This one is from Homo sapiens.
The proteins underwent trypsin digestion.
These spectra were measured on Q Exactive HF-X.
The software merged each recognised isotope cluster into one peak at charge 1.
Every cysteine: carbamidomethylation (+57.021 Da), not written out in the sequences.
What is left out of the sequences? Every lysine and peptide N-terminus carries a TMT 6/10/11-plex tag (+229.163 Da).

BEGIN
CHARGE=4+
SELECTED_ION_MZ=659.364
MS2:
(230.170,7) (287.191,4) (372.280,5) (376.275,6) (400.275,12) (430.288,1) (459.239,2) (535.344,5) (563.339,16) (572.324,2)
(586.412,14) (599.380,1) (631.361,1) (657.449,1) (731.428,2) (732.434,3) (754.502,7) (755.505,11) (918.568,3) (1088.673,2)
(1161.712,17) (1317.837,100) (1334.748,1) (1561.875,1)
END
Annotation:
| m/z | ion |
|---|---|
| 1334.748 | y10 |
| 1561.875 | y12 +VQ |
| 430.288 | a2 |
| 230.170 | cleaved tag |
Leading candidate: EVATNSELVQSGKSEISELR (0.60) / other (0.40)
Neutral mass: 2633.427 Da